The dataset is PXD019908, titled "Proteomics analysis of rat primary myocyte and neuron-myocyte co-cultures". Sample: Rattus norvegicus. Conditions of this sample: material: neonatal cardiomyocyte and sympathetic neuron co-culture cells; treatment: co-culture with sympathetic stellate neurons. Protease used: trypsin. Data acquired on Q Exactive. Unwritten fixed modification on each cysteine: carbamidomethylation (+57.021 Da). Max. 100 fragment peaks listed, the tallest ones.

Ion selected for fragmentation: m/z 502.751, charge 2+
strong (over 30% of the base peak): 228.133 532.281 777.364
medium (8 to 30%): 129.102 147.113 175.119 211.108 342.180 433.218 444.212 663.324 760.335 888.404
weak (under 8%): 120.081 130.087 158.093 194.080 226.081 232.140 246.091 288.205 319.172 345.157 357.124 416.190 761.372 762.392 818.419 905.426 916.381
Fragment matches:
ion	m/z
y1 +R	175.119
y2 +G	232.140
y3 +S	319.172
y4 +N	433.218
y5 +V	532.281
y6 +M	663.324
y7 +N	777.364
y8 +Q	905.426
b2 +VQ	228.133
b3 +N	342.180
y1-NH3	158.093
y4-NH3	416.190
y7-NH3	760.335
y8-NH3	888.404
y8-H2O++	444.212
b2-NH3	211.108
int. NM	246.091
int. NMV	345.157
First choice: VQNMVNSGR
Match probability: 0.99
Chemical formula: C39H69N15O14S | Share of listed intensity explained: 79% | Backbone bonds with an ion: 8 of 8 | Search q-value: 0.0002 | From protein: Monofunctional C1-tetrahydrofolate synthase, mitochondrial (Mthfd1l, B2GUZ3) | Taxon: Rattus norvegicus | Observed mass: 1003.487 Da | Residues the ladder does not order: none